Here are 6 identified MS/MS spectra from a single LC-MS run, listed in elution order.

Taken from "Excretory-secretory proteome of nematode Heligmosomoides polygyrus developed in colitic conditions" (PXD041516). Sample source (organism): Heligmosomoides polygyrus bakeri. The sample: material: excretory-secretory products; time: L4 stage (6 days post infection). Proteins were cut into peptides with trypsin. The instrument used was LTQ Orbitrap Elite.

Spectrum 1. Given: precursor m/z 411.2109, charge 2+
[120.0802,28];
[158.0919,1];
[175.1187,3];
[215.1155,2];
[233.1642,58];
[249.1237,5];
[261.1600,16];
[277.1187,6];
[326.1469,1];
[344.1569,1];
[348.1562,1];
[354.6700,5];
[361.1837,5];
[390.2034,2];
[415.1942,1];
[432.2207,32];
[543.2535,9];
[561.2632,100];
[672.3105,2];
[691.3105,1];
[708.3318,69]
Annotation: immonium F at 120.0802; y1-NH3+ at 158.0919; y1+ at 175.1187; y2-NH3+ at 215.1155; a2+ at 233.1642; int FE-CO at 249.1237; b2+ at 261.1600; int FE at 277.1187; y3-NH3+ at 344.1569; int FEA at 348.1562; y6++ at 354.6700; y3+ at 361.1837; b3+ at 390.2034; y4-NH3+ at 415.1942; y4+ at 432.2207; y5-H2O+ at 543.2535; y5+ at 561.2632; y6-NH3+ at 691.3105; y6+ at 708.3318
Potential peptides:
1) IFEAEGR	99%
Matched intensity: 99%

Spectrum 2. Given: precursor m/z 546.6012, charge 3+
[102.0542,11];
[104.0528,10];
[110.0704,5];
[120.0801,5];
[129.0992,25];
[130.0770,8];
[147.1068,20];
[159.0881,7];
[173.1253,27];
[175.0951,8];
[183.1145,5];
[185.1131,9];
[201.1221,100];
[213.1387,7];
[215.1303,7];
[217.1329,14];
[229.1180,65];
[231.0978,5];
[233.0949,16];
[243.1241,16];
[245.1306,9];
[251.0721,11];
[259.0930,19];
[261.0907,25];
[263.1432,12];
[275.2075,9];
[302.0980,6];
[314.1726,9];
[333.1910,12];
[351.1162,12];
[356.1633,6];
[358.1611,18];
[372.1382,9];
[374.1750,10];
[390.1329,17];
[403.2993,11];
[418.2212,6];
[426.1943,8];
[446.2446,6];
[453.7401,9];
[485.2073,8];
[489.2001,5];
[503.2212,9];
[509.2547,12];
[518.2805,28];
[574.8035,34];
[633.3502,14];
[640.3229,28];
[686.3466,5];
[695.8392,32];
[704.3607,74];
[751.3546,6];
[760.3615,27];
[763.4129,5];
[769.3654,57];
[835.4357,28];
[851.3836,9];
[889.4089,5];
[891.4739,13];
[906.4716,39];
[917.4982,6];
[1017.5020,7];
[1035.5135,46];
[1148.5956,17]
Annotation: immonium E at 102.0542; immonium M at 104.0528; a2+ at 201.1221; b2+ at 229.1180; int EE-CO at 231.0978; int EM-CO at 233.0949; int MI at 245.1306; int EE at 259.0930; int EM at 261.0907; y2+ at 275.2075; int ADD at 302.0980; int IEA at 314.1726; int EMI-H2O at 356.1633; b3+ at 358.1611; int EMI at 374.1750; int EEM at 390.1329; y3+ at 403.2993; y7++ at 418.2212; y8++ at 453.7401; b4+ at 489.2001; y9-H2O++ at 509.2547; y10++ at 574.8035; y5+ at 633.3502; y11++ at 640.3229; y12-H2O++ at 695.8392; y13-H2O++ at 760.3615; y13++ at 769.3654; y7+ at 835.4357; y8+ at 906.4716; y9-H2O+ at 1017.5020; y9+ at 1035.5135; y10+ at 1148.5956
Potential peptides:
1) VEEMIEAMADDKKK via the M+1 peak	99%
Matched intensity: 64%

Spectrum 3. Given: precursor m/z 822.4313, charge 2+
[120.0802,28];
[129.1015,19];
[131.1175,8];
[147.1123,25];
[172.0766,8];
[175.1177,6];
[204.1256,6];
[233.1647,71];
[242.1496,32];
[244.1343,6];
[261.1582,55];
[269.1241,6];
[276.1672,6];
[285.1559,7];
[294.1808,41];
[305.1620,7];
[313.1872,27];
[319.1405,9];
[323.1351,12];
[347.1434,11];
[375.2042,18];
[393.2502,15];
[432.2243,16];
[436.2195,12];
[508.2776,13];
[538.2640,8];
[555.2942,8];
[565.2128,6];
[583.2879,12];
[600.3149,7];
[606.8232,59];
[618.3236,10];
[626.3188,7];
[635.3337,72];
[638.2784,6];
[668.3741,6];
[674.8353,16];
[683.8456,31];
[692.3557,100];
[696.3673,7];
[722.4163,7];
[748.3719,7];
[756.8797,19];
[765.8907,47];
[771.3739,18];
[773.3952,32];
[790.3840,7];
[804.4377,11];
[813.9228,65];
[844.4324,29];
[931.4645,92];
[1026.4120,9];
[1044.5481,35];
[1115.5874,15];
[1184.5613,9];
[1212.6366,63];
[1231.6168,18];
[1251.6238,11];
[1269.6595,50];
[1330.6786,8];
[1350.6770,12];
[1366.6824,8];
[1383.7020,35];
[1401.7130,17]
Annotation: immonium F at 120.0802; y1-H2O+ at 129.1015; y1+ at 147.1123; a2+ at 233.1647; b2+ at 261.1582; int NGP at 269.1241; y2+ at 294.1808; int FNG at 319.1405; b3+ at 375.2042; y3+ at 393.2502; b4+ at 432.2243; y4+ at 508.2776; b6-NH3+ at 583.2879; b6+ at 600.3149; y11++ at 606.8232; y5-H2O+ at 618.3236; y12++ at 635.3337; y13-NH3++ at 683.8456; y13++ at 692.3557; b7-NH3+ at 696.3673; y14-H2O++ at 756.8797; y14++ at 765.8907; y6+ at 773.3952; parent-NH3++ at 813.9228; y7+ at 844.4324; y8+ at 931.4645; y9+ at 1044.5481; y10+ at 1115.5874; y11+ at 1212.6366; b12+ at 1251.6238; y12+ at 1269.6595; b13+ at 1350.6770; y13-NH3+ at 1366.6824; y13+ at 1383.7020
Potential peptides:
1) LFNGPALSAHQDVFK	99%
Matched intensity: 78%

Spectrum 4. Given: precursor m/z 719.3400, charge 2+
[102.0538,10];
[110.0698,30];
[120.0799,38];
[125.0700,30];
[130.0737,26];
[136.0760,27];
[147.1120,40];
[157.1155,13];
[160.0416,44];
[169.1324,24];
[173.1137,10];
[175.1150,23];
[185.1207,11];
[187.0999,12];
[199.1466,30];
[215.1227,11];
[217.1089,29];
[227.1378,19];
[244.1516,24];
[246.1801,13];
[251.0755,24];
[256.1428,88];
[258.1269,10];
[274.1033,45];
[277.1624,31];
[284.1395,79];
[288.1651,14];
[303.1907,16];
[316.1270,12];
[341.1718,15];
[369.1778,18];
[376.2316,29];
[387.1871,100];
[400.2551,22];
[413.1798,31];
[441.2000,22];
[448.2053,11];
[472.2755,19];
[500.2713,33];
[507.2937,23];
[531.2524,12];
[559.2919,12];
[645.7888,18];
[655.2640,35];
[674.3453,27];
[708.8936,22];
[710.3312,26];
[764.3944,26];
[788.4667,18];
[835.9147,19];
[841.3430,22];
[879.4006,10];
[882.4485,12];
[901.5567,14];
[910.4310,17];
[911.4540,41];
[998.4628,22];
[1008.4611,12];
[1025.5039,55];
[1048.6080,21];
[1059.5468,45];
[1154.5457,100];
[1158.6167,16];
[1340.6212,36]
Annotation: immonium E at 102.0538; immonium F at 120.0799; y1+ at 147.1120; y2+ at 246.1801; a2+ at 256.1428; b2+ at 284.1395; b3+ at 413.1798; y4+ at 507.2937; parent-H2O++ at 710.3312; y6+ at 764.3944; y7+ at 911.4540; y8+ at 1025.5039; y9+ at 1154.5457; y10+ at 1340.6212
Potential peptides:
1) PWENFEQFNVK	99%
Matched intensity: 35%

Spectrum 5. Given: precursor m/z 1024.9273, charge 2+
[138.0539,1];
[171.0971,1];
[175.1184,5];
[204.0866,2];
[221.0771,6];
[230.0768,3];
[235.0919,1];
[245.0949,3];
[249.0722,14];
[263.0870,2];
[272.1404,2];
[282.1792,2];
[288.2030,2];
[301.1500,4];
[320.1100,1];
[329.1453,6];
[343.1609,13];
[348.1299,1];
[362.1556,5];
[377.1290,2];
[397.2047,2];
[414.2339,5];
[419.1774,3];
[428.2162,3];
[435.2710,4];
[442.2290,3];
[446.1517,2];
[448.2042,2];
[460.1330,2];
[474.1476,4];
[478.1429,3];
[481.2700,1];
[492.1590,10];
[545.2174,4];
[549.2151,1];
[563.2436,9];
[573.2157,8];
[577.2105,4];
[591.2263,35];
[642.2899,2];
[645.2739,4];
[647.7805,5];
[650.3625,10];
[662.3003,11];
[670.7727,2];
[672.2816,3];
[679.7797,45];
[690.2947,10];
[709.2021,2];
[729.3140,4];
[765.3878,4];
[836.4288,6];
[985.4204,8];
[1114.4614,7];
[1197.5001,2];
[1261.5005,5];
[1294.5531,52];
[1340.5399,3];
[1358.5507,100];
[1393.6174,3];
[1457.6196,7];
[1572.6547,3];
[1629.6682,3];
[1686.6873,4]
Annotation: y1+ at 175.1184; a2+ at 221.0771; int GGD at 230.0768; int C(mmts)L-CO at 235.0919; int PM(ox) at 245.0949; b2+ at 249.0722; int C(mmts)L at 263.0870; y2+ at 288.2030; int C(mmts)LG at 320.1100; int GGDV at 329.1453; int LGGD at 343.1609; b3+ at 362.1556; int C(mmts)LGG at 377.1290; b4+ at 419.1774; y3+ at 435.2710; b6-H2O+ at 573.2157; b6+ at 591.2263; y11-CH4SO++ at 647.7805; y5+ at 650.3625; a7+ at 662.3003; y11-H2O++ at 670.7727; b7-H2O+ at 672.2816; y11++ at 679.7797; b7+ at 690.2947; int PM(ox)EC(mmts)AD at 709.2021; y12++ at 729.3140; y6+ at 765.3878; y7+ at 836.4288; y8+ at 985.4204; y9+ at 1114.4614; y10-CH4SO+ at 1197.5001; y10+ at 1261.5005; y11-CH4SO+ at 1294.5531; y11-H2O+ at 1340.5399; y11+ at 1358.5507; y12-CH4SO+ at 1393.6174; y12+ at 1457.6196; y13+ at 1572.6547; y14+ at 1629.6682; y15+ at 1686.6873
Potential peptides:
1) VC(mmts)LGGDVPM(ox)EC(mmts)ADSQFIR via the M+1 peak	98%
Matched intensity: 85%

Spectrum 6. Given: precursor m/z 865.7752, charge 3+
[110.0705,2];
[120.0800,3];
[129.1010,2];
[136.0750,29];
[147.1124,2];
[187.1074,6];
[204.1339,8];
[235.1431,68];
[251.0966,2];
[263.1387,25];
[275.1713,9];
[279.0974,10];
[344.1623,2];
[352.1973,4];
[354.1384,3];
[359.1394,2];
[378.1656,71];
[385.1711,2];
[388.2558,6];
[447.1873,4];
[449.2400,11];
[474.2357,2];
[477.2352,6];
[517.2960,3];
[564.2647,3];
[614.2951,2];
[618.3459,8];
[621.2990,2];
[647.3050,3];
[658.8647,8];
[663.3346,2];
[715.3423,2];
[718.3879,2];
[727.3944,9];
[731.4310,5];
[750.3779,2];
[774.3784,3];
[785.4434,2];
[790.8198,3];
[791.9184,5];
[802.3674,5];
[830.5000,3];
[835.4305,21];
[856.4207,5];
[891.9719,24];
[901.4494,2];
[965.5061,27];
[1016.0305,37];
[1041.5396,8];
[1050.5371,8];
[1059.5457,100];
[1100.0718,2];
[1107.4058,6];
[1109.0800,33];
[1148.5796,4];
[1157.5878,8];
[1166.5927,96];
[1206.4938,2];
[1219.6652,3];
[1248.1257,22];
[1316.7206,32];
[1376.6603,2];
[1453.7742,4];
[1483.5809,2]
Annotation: immonium H at 110.0705; immonium F at 120.0800; y1-H2O+ at 129.1010; immonium Y at 136.0750; y1+ at 147.1124; y2-NH3+ at 187.1074; y2+ at 204.1339; a2+ at 235.1431; b2+ at 263.1387; y3+ at 275.1713; int YD at 279.0974; int SEH at 354.1384; b3+ at 378.1656; y4+ at 388.2558; a4+ at 449.2400; b4+ at 477.2352; y5+ at 517.2960; b5+ at 564.2647; y6+ at 618.3459; b6-H2O+ at 647.3050; y13++ at 658.8647; y14-H2O++ at 718.3879; y14++ at 727.3944; y7+ at 731.4310; y15++ at 791.9184; y8+ at 830.5000; y16++ at 835.4305; y17++ at 891.9719; y18++ at 965.5061; y19++ at 1016.0305; y20-H2O++ at 1050.5371; y20++ at 1059.5457; y21-H2O++ at 1100.0718; y21++ at 1109.0800; y22-H2O++ at 1157.5878; y22++ at 1166.5927; y12+ at 1219.6652; y23++ at 1248.1257; y13+ at 1316.7206; y14+ at 1453.7742
Potential peptides:
1) VYDVSTFLSEHPGGFQVITELAGK via the M+1 peak	99%
Matched intensity: 91%